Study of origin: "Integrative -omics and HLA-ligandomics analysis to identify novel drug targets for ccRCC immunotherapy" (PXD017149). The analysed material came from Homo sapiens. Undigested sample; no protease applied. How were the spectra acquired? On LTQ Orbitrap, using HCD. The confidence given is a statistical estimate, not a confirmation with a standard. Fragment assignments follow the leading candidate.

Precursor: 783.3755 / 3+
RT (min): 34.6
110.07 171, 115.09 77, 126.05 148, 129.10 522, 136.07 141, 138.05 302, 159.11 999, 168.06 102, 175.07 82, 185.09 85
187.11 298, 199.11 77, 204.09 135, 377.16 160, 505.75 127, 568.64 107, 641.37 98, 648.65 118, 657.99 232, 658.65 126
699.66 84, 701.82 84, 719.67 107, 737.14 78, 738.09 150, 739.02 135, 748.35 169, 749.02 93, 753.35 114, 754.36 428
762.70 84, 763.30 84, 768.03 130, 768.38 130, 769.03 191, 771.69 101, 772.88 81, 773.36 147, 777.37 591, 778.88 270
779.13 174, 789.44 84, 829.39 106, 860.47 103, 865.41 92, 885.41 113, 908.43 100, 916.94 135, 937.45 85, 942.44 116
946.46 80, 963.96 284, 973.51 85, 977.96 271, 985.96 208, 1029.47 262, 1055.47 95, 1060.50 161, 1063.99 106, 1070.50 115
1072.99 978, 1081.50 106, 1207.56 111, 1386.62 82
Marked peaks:
377.16,y4
946.46,y10
1060.50,y12 +GG
1207.56,y13 +F
1081.50,y21^2
754.36,y22^3 +V
187.11,b2 +SV
505.75,b9^2
701.82,b13^2
778.88,b15^2 +PG
829.39,b16^2 +T
908.43,b18^2 +AS
175.07,y2-H2O
942.44,y18-NH3^2
985.96,y19-NH3^2
1029.47,y20-NH3^2
1072.99,y21-NH3^2
977.96,b19-NH3^2
159.11,a2
777.37,prec-H2O^3
185.09,internal PS
136.07,immonium Y
Best hit: SVSSSSYRRMFGGPGTASRPSSS
How sure: 90%
Next best: none
Modified residues: none; Precursor error: +3.0 ppm; Intensity explained: 51%; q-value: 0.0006; From protein: Vimentin (VIM, P08670); Organism: Homo sapiens; Order taken from the database: S3-R9, P14-G15, A17-S18, P20-S23